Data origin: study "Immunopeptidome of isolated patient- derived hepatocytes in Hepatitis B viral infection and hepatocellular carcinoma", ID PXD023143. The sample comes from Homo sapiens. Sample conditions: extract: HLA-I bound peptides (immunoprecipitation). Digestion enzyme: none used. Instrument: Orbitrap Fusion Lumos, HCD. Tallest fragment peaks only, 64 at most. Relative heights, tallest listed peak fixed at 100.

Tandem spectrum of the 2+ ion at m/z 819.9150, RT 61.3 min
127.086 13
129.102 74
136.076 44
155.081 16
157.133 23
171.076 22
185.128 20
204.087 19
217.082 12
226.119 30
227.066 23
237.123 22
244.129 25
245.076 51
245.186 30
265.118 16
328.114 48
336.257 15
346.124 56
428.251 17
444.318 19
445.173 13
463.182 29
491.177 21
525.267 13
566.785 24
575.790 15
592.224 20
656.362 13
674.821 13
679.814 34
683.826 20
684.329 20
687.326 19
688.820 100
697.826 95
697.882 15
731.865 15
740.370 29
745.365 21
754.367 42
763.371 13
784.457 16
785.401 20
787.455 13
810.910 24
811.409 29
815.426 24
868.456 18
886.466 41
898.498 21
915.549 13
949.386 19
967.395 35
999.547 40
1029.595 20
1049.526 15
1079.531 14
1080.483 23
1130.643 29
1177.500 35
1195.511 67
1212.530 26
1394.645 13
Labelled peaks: 245.186 (y2), 444.318 (y4), 787.455 (y7), 915.549 (y8), 1029.595 (y9), 1130.643 (y10), 697.882 (y12 2+), 245.076 (b2), 346.124 (b3), 967.395 (b8), 1080.483 (b9), 1195.511 (b10), 1394.645 (b12), 697.826 (b12 2+), 754.367 (b13 2+), 227.066 (b2-H2O), 328.114 (b3-H2O), 491.177 (b4-H2O), 592.224 (b5-H2O), 949.386 (b8-H2O), 1177.500 (b10-H2O), 688.820 (b12-H2O 2+), 745.365 (b13-H2O 2+), 217.082 (a2), 810.910 (p-H2O 2+), 157.133 (int. AL-CO), 185.128 (int. AL), 237.123 (int. TY-CO), 244.129 (int. KD), 265.118 (int. TY), 428.251 (int. LDKA), 136.076 (imm Y), 811.409 (p-H2O 2+ isotope)
Leading candidate: EDTYTNKDLDKALL (almost certain)
PTMs: none; Elemental formula: C71H115N17O27; Theoretical neutral mass: 1637.8148 Da; Precursor error: +0.4 ppm; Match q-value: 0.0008; Protein match: Hydroxymethylglutaryl-CoA synthase, mitochondrial (HMGCS2, P54868); Position in protein: 344-357; Precursor neutral mass: 1637.815 Da